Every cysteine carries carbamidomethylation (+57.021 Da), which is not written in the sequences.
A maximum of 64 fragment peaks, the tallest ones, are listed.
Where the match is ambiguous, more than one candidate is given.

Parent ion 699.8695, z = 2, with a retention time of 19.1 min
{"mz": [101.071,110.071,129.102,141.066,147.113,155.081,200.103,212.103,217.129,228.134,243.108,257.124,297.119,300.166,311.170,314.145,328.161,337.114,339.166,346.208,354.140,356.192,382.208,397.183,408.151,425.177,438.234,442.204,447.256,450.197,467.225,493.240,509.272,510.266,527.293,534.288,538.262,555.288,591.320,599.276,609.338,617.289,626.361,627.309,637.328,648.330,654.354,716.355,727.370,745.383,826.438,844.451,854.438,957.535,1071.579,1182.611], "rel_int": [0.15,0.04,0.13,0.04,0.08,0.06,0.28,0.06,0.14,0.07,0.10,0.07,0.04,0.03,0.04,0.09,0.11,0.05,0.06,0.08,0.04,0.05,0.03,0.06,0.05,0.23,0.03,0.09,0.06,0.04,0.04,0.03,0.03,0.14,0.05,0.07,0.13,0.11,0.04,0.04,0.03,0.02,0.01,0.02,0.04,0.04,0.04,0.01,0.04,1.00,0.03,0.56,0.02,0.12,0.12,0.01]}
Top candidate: AGAQNIVPNSTGAAK
Conf.: high
Other candidates: none close
PTMs: none; Calculated monoisotopic mass: 1397.7263 Da; Explained intensity: 80%; Residues whose order the peaks leave open: A1-A3, G12-A14
Matched peaks:
* 101.071 = a2
* 129.102 = y1-H2O
* 147.113 = y1
* 200.103 = b3
* 212.103 = internal-PN
* 228.134 = internal-NI
* 243.108 = internal-QN
* 257.124 = internal-GAQ
* 300.166 = a4
* 311.170 = internal-VPN
* 314.145 = internal-AQN
* 328.161 = b4
* 346.208 = y4
* 356.192 = internal-QNI
* 425.177 = b5-NH3
* 442.204 = b5
* 447.256 = y5
* 527.293 = a6
* 534.288 = y6
* 538.262 = b6-NH3
* 555.288 = b6
* 591.320 = y12-H2O++
* 626.361 = a7
* 637.328 = b7-NH3
* 648.330 = y7
* 654.354 = b7
* 727.370 = y8-H2O
* 745.383 = y8
* 826.438 = y9-H2O
* 844.451 = y9
* 957.535 = y10
* 1071.579 = y11
* 1182.611 = y12-NH3

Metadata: Protease: trypsin. Measurements were performed with Q Exactive HF as the instrument.